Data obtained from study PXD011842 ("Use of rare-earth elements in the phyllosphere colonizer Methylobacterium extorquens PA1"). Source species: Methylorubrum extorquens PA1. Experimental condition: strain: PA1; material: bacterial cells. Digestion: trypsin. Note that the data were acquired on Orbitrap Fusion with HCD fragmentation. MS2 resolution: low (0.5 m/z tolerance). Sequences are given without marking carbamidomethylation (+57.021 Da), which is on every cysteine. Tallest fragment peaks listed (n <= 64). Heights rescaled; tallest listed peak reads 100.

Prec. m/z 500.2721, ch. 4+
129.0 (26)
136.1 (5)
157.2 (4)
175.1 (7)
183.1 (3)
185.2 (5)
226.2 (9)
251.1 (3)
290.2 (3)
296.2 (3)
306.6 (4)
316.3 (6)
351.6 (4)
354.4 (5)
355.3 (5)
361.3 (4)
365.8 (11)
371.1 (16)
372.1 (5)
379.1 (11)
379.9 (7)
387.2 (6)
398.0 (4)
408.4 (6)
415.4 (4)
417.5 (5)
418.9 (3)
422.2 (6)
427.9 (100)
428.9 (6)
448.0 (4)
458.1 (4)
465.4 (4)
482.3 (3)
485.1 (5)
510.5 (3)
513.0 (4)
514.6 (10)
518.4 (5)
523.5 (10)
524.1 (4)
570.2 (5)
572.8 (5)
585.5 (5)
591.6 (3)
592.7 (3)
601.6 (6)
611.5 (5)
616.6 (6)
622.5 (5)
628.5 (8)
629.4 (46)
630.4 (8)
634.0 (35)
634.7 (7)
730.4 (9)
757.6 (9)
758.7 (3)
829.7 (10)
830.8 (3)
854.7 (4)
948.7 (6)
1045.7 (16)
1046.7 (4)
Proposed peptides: {"VPYREIALSDPKEEPVR": "very high"}
Modifications: none | Elemental formula: C89H144N24O28 | Intensity explained: 48% | Backbone bonds with an ion: 6 of 16 | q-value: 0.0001 | From protein: Phosphomethylpyrimidine synthase (thiC, A0AAX3WLL3) | Protein positions: 41-57 | Order not shown by the fragments: P2-A7, L8-D10, E13-V16
Peaks accounted for:
  427.9 y7^2
  629.4 y5
  634.0 y16^3
  371.1 y3 or b6-H2O^2
  829.7 b7
  730.4 a6
  757.6 y6
  630.4 y5 iso1
  175.1 y1
  136.1 imm Y
  611.5 y5-H2O
  585.5 y10^2
  157.2 y1-H2O
  830.8 b7 iso1
  482.3 y4-H2O